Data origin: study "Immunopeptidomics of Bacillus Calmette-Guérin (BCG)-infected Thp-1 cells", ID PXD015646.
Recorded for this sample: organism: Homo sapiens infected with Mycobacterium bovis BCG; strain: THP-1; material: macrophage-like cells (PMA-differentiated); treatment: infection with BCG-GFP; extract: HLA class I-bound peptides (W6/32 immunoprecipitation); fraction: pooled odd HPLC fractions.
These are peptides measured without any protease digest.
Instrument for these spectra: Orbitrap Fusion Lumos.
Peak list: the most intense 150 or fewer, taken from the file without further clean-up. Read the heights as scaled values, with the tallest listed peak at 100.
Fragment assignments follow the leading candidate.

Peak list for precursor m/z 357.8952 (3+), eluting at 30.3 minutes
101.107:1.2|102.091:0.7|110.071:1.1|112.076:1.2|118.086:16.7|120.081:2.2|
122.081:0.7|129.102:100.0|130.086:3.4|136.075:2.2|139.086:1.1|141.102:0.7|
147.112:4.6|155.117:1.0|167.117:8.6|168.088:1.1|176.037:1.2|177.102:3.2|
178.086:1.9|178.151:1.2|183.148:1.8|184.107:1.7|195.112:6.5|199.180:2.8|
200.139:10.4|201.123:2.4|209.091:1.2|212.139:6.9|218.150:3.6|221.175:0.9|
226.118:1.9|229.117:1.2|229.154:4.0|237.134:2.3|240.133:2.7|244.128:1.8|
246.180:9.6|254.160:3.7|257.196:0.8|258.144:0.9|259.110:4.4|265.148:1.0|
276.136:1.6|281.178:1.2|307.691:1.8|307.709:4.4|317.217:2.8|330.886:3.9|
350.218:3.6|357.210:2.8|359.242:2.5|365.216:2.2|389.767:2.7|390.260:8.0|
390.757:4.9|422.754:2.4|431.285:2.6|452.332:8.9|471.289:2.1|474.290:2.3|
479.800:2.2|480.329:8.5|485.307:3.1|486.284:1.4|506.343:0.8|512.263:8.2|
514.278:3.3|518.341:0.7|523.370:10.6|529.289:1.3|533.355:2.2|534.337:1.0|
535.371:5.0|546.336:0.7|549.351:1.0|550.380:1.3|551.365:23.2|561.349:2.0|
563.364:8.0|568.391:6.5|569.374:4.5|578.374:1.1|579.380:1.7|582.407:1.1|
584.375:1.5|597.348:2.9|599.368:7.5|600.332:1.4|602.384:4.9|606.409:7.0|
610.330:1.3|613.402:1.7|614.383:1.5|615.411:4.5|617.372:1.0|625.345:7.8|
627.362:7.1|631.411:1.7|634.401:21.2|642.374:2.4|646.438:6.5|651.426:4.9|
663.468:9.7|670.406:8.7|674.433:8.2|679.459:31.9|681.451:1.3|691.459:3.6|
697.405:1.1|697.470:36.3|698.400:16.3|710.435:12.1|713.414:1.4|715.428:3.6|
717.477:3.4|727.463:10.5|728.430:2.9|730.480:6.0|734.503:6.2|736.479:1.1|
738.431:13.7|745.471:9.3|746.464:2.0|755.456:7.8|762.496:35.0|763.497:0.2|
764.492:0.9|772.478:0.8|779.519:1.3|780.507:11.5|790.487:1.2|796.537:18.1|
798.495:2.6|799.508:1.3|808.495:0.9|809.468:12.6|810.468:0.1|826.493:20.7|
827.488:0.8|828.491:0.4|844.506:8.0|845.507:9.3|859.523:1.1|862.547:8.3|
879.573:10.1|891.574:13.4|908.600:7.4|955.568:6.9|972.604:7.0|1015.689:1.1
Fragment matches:
y1 118.086
y2 246.180
y3 317.217
y7 796.537
b2 276.136
b4 529.289
b4 2+ 265.148
b5 642.374
b6 755.456
b7 826.493
y2-NH3 229.154
y7-NH3 2+ 390.260
y8-CH4SO 879.573
b2-CH4SO 212.139
b2-NH3 259.110
b4-NH3 512.263
b5-CH4SO 578.374
b5-NH3 625.345
b6-CH4SO 691.459
b6-NH3 738.431
b7-CH4SO 762.496
b7-NH3 809.468
a1 101.107
a6 727.463
a7 798.495
b7-CH4SO M+1 763.497
b7-NH3 M+1 810.468
Shortlist:
- KM(ox)PRLIAKV (0.99)
Modifications: oxidation on M2; Share of listed intensity explained: 25%; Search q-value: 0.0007; Measured neutral mass: 1070.664 Da; Order taken from the database: K1-M2, P3-R4